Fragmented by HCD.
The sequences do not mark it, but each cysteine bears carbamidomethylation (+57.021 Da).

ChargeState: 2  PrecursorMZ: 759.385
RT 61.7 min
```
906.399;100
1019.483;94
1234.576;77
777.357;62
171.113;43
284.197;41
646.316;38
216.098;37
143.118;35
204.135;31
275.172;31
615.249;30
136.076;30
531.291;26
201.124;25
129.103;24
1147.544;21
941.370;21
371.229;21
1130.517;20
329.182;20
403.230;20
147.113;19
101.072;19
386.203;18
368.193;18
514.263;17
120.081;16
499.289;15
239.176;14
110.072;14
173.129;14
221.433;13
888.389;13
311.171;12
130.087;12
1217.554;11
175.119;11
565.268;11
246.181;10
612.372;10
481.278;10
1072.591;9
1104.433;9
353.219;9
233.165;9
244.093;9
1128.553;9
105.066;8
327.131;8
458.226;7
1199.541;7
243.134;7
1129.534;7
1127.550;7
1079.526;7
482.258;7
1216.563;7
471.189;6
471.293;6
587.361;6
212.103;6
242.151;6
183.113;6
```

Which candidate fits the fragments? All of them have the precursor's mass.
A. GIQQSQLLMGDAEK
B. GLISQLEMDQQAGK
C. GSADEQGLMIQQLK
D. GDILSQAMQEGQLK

GLISQLEMDQQAGK, option B.

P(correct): 99%
Interpreted peaks: 101.072 -> imm Q; 129.103 -> y1-H2O; 130.087 -> y1-NH3; 143.118 -> a2; 147.113 -> y1; 171.113 -> b2; 173.129 -> internal-IS-CO; 183.113 -> internal-IS-H2O; 201.124 -> internal-IS; 204.135 -> y2; 216.098 -> internal-SQ; 242.151 -> internal-QL; 243.134 -> internal-LE; 244.093 -> internal-DQ; 275.172 -> y3; 284.197 -> b3; 311.171 -> internal-ISQ-H2O; 329.182 -> internal-ISQ; 353.219 -> b4-H2O; 371.229 -> b4; 386.203 -> y4-NH3; 403.230 -> y4; 458.226 -> internal-SQLE; 471.293 -> a5; 481.278 -> b5-H2O; 482.258 -> b5-NH3; 499.289 -> b5; 514.263 -> y5-NH3; 531.291 -> y5; 565.268 -> y10-H2O(2+); 612.372 -> b6; 646.316 -> y6; 777.357 -> y7; 888.389 -> y8-H2O; 906.399 -> y8; 1019.483 -> y9; 1129.534 -> y10-H2O; 1130.517 -> y10-NH3; 1147.544 -> y10; 1216.563 -> y11-H2O; 1217.554 -> y11-NH3; 1234.576 -> y11